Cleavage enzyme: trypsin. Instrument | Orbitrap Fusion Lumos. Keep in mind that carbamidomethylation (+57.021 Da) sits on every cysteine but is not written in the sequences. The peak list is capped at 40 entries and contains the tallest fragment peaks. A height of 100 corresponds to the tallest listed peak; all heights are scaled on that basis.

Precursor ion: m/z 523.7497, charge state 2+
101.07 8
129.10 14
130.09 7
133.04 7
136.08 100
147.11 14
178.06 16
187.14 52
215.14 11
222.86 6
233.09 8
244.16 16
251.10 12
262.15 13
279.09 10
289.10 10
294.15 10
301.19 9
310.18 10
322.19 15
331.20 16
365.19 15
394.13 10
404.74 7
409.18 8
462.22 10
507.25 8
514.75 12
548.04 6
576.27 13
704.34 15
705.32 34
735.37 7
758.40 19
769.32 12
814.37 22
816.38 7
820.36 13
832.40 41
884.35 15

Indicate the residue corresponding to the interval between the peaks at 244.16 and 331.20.
That is a gap of 87.04, so it matches serine (S) (residue mass 87.03).

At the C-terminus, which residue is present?
Lysine (K)

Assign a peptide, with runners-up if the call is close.
CQEQAVSPK
Probability correct: 98%
Other contenders: none in contention

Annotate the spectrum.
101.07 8 imm(Q)
129.10 14 y1-H2O
130.09 7 y1-NH3
133.04 7 a1
136.08 100 unassigned
147.11 14 y1
178.06 16 unassigned
187.14 52 unassigned
215.14 11 unassigned
222.86 6 unassigned
233.09 8 unassigned
244.16 16 y2
251.10 12 unassigned
262.15 13 unassigned
279.09 10 unassigned
289.10 10 b2
294.15 10 unassigned
301.19 9 unassigned
310.18 10 unassigned
322.19 15 unassigned
331.20 16 y3
365.19 15 unassigned
394.13 10 unassigned
404.74 7 unassigned
409.18 8 unassigned
462.22 10 unassigned
507.25 8 unassigned
514.75 12 parent-H2O 2+
548.04 6 unassigned
576.27 13 unassigned
704.34 15 unassigned
705.32 34 unassigned
735.37 7 unassigned
758.40 19 y7
769.32 12 unassigned
814.37 22 unassigned
816.38 7 unassigned
820.36 13 unassigned
832.40 41 unassigned
884.35 15 unassigned

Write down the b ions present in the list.
b2.

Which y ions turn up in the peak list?
y1, y2, y3 and y7.

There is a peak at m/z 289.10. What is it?
m/z: 289.10 | Ion: b2 | Description: the first 2 residues (CQ), charge 1+